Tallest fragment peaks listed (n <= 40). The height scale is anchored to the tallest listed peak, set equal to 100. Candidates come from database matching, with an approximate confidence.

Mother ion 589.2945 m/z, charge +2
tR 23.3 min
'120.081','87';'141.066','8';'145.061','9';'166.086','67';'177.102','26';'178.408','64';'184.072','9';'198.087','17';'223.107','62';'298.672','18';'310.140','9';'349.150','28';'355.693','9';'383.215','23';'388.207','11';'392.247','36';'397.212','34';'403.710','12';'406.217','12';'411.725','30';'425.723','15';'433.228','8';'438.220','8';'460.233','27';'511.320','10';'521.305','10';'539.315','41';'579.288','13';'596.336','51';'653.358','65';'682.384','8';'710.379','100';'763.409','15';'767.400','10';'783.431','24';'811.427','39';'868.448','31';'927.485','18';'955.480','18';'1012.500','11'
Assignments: y1 +F at 166.086, y2 +G at 223.107, y3 +S at 310.140, b1 +(tmtpro)-S at 392.247, b2 +F at 539.315, b3 +G at 596.336, b4 +G at 653.358, b5 +G at 710.379, b6 +T at 811.427, b7 +G at 868.448, b8 +S at 955.480, b9 +G at 1012.500, y4-H2O at 349.150, b2-H2O at 521.305, a2 at 511.320, a5 at 682.384, a6 at 783.431, a8 at 927.485, internal-GS at 145.061, imm. F at 120.081
First choice: (tmtpro)-SFGGGTGSGF
Match confidence: 99%
Calculated mass: 1176.5736 Da | Precursor error: +0.7 ppm | Explained intensity: 66% | Bonds covered: 9 of 9 | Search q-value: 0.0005 | Specificity: one end was not made by the enzyme | Order taken from the database: none

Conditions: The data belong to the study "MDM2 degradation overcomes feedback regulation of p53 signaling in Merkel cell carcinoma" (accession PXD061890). The sample was taken from Homo sapiens. The proteins underwent trypsin digestion. Acquired on Orbitrap Fusion Lumos with HCD.